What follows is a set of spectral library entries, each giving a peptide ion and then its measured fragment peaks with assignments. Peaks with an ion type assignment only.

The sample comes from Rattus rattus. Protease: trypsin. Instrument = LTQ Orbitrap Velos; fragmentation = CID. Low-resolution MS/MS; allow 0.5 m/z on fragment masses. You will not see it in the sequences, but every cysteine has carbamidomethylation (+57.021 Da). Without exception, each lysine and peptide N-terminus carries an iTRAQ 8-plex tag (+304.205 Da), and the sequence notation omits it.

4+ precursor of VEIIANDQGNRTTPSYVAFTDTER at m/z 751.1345
{405.34, 7} y(3); {502.29, 4} y(4)-H2O; {520.30, 24} y(4); {521.23, 5} y(4) isotope; {533.41, 3} b(2); {603.39, 5} y(5)-H2O; {604.40, 2} y(5)-H2O isotope; {621.37, 29} y(5); {622.40, 10} y(5) isotope; {628.53, 4} b(3)-H2O;
{643.62, 13} y(11)^2; {646.50, 7} b(3); {647.50, 3} b(3) isotope; {759.62, 5} b(4); {760.68, 2} b(4) isotope; {768.47, 55} y(6); {769.48, 21} y(6) isotope; {808.76, 9} b(12)^2; {821.51, 16} y(7)-H2O; {830.55, 5} b(5);
{839.51, 38} y(7); {840.52, 18} y(7) isotope; {850.00, 9} b(13)-H2O^2; {859.28, 100} b(13)^2; {920.60, 3} y(8)-H2O; {938.56, 7} y(8); {939.54, 3} y(8) isotope; {942.34, 22} b(15)-H2O^2; {944.61, 2} b(6); {951.32, 15} b(15)^2;
{1023.86, 9} b(16)-H2O^2; {1032.85, 53} b(16)^2; {1059.69, 2} b(7); {1082.36, 14} b(17)^2; {1117.86, 17} b(18)^2; {1285.67, 3} y(11)
Estimated probability: 99%

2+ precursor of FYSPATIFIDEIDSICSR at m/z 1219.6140
{405.27, 14} y(3)-NH3; {422.25, 10} y(3); {424.37, 15} a(1); {452.35, 63} b(1); {535.28, 6} y(4); {615.30, 27} b(2); {622.30, 100} y(5); {623.32, 33} y(5) isotope; {674.47, 8} a(3); {684.46, 31} b(3)-H2O;
{685.42, 5} b(3)-H2O isotope; {702.45, 37} b(3); {703.41, 4} b(3) isotope; {850.45, 12} y(7); {870.56, 15} b(5); {871.69, 7} b(5) isotope; {961.53, 7} y(8)-H2O; {971.65, 15} b(6); {972.67, 6} b(6) isotope; {979.53, 63} y(8);
{980.60, 50} y(8) isotope; {1066.72, 21} b(7)-H2O; {1067.78, 13} b(7)-H2O isotope; {1084.74, 26} b(7); {1085.66, 14} b(7) isotope; {1094.58, 18} y(9); {1354.74, 48} y(11); {1459.80, 28} b(10); {1551.80, 7} y(13)-NH3; {1568.75, 15} y(13);
{1719.85, 13} y(15)-NH3; {1720.97, 5} y(15)-NH3 isotope; {1736.85, 86} y(15); {1737.87, 81} y(15) isotope; {1798.89, 5} b(13)-H2O; {1805.99, 7} y(16)-H2O; {1816.95, 35} b(13); {1823.85, 24} y(16); {1824.85, 31} y(16) isotope
Estimated probability: 99%

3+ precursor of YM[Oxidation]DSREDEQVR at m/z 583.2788
{402.39, 2} y(3); {468.36, 3} b(1); {509.96, 100} y(8)^2; {531.31, 7} y(4); {532.34, 2} y(4) isotope; {609.44, 3} b(7)^2; {730.40, 12} b(3); {731.38, 4} b(3) isotope; {775.43, 2} y(6)
Estimated probability: 98%

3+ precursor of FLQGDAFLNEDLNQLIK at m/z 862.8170
{451.40, 45} y(1); {564.44, 43} y(2); {574.46, 4} y(7)^2; {677.58, 23} y(3); {678.59, 6} y(3) isotope; {693.43, 7} b(3); {694.51, 2} b(3) isotope; {720.67, 7} b(10)^2; {778.22, 6} b(11)^2; {788.64, 4} y(4)-NH3;
{789.71, 1} y(4)-NH3 isotope; {805.70, 9} y(4); {806.64, 3} y(4) isotope; {865.60, 3} b(5); {866.57, 1} b(5) isotope; {891.82, 3} b(13)^2; {902.66, 3} y(5)-NH3; {919.71, 13} y(5); {920.67, 5} y(5) isotope; {936.57, 13} b(6);
{937.67, 5} b(6) isotope; {947.70, 6} y(14)^2; {955.82, 40} b(14)^2; {1012.38, 100} b(15)^2; {1032.78, 2} y(6); {1068.90, 18} b(16)^2; {1083.65, 15} b(7); {1084.68, 8} b(7) isotope; {1147.74, 4} y(7); {1148.78, 2} y(7) isotope;
{1196.69, 15} b(8); {1197.68, 9} b(8) isotope; {1310.68, 5} b(9); {1311.75, 3} b(9) isotope; {1439.75, 3} b(10); {1440.81, 3} b(10) isotope; {1554.78, 3} b(11); {1555.79, 2} b(11) isotope; {1667.79, 5} b(12); {1668.82, 4} b(12) isotope;
{1781.95, 2} b(13); {1782.98, 2} b(13) isotope
Estimated probability: 99%